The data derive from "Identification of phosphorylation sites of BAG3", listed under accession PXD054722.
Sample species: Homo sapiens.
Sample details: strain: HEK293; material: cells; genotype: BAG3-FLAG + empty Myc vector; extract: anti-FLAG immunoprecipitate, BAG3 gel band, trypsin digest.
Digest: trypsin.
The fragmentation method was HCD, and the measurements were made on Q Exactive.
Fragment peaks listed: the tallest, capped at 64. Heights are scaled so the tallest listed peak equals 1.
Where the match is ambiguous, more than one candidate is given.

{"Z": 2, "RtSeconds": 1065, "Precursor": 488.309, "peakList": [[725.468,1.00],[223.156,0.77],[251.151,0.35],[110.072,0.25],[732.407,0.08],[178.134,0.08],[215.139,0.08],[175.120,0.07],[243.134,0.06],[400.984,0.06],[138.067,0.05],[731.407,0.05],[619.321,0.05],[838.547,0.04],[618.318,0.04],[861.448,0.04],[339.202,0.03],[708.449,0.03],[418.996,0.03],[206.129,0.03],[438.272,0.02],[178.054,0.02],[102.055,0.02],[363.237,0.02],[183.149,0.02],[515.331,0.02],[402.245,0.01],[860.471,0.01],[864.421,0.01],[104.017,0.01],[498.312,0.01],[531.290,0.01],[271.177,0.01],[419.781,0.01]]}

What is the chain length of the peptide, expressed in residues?
The peptide has 8 residues.

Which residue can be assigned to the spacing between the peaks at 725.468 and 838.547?
The gap equals 113.079 and corresponds to leucine or isoleucine (L/I), which has a residue mass of 113.084.

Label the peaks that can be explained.
| m/z | ion |
|---|---|
| 110.07 | immonium H |
| 175.12 | y1+ |
| 223.16 | a2+ |
| 251.15 | b2+ |
| 271.18 | y2-NH3+ |
| 339.20 | int PIQ |
| 363.24 | y6++ |
| 419.78 | y7++ |
| 438.27 | int PIQV |
| 515.33 | y4+ |
| 708.45 | y6-NH3+ |
| 725.47 | y6+ |
| 838.55 | y7+ |

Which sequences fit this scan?
* HIPIQVIR	95%

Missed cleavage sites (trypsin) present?
None were missed.

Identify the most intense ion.
The ion observed at m/z 725.468 is y6+. It represents the last 6 residues (PIQVIR), charge 1+.

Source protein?
BAG family molecular chaperone regulator 3 (BAG3, O95817), residues 336 to 343.

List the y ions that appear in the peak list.
y1, y4, y6 and y7.